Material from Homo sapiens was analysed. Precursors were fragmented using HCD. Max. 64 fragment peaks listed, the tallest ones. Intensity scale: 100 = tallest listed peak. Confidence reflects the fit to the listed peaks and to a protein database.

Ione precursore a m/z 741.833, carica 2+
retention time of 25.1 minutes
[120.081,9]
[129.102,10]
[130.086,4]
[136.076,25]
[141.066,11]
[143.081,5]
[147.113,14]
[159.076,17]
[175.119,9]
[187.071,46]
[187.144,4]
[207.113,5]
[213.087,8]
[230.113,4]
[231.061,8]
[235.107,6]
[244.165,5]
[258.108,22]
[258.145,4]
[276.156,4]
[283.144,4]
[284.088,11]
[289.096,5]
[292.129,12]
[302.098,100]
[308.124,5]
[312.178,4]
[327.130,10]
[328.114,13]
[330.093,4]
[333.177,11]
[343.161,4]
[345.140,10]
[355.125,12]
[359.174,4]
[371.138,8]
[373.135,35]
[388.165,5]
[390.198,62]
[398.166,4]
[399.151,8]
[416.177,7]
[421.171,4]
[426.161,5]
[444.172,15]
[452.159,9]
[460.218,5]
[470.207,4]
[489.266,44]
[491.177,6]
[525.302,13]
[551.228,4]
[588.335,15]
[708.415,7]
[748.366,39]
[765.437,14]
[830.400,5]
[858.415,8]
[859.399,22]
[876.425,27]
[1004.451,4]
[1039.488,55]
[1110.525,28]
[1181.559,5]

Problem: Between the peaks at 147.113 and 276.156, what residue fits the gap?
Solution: gap=129.043; residue=glutamate (E); residue mass=129.043

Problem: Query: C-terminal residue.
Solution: Residue: lysine (K).

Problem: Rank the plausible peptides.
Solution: ADDAAYQC(cam)VVGGEK (confidence 0.99)

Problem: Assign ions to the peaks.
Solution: 129.102 y1-H2O, 130.086 y1-NH3, 136.076 immonium Y, 143.081 int(AA), 147.113 y1, 159.076 a2, 187.071 b2, 207.113 int(AY-CO), 231.061 int(DD), 235.107 int(AY), 258.108 int(DAA), 258.145 y2-H2O, 276.156 y2, 284.088 b3-H2O, 289.096 int(QC(cam)), 292.129 int(YQ), 302.098 b3, 333.177 y3, 343.161 int(VGGE), 345.140 a4, 355.125 b4-H2O, 359.174 int(C(cam)VV), 373.135 b4, 388.165 int(QC(cam)V), 390.198 y4, 416.177 a5, 421.171 int(DAAY), 426.161 b5-H2O, 444.172 b5, 452.159 int(YQC(cam)), 489.266 y5, 551.228 int(YQC(cam)V), 588.335 y6, 748.366 y7, 858.415 y8-H2O, 859.399 y8-NH3, 876.425 y8, 1039.488 y9, 1110.525 y10, 1181.559 y11

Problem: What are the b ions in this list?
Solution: b2, b3, b4 and b5.

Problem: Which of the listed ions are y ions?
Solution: y1, y2, y3, y4, y5, y6, y7, y8, y9, y10 and y11.

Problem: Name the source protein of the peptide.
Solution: Myosin-binding protein C, cardiac-type (MYBPC3, Q14896), residues 429 to 442.

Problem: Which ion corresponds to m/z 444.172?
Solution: m/z 444.172 is labelled b5, which refers to the first 5 residues (ADDAA), charge 1+.